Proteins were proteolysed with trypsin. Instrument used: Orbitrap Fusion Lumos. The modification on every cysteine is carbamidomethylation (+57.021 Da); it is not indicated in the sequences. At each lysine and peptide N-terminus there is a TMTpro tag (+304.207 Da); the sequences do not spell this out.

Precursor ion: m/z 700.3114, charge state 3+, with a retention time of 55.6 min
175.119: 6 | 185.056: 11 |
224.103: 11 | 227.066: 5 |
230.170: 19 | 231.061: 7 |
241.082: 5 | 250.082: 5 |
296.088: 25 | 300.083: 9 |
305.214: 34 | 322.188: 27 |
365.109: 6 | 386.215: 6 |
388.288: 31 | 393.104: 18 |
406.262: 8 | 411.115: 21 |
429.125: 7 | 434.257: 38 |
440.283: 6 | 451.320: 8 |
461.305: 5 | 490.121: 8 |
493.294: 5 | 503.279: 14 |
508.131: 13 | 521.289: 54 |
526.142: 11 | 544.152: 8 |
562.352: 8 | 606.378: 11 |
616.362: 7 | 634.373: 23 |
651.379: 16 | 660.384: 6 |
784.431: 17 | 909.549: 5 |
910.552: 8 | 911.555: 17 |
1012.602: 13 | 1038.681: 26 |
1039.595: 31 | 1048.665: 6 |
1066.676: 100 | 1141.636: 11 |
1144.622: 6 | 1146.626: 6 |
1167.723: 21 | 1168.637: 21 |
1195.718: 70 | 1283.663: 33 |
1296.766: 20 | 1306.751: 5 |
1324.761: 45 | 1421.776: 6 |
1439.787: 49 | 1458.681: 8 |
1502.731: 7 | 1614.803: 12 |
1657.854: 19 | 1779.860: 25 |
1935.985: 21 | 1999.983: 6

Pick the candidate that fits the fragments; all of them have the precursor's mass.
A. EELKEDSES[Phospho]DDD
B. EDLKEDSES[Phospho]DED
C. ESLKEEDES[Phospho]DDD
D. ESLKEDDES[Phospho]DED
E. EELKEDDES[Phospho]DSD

The peptide is ESLKEEDES[Phospho]DDD (C). The counts of b and y ions that match are 2 for A, 1 for B, 7 for C, 5 for D and 1 for E.

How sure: very strong
What each peak is:
231.061,y2-18
305.214,tag ion
406.262,a1
434.257,b1
493.294,a2
503.279,b2-18
521.289,b2
562.352,int KE
606.378,a3
616.362,b3-18
634.373,b3
1038.681,a4
1048.665,b4-18
1066.676,b4
1167.723,a5
1195.718,b5
1296.766,a6
1306.751,b6-18
1324.761,b6
1421.776,b7-18
1439.787,b7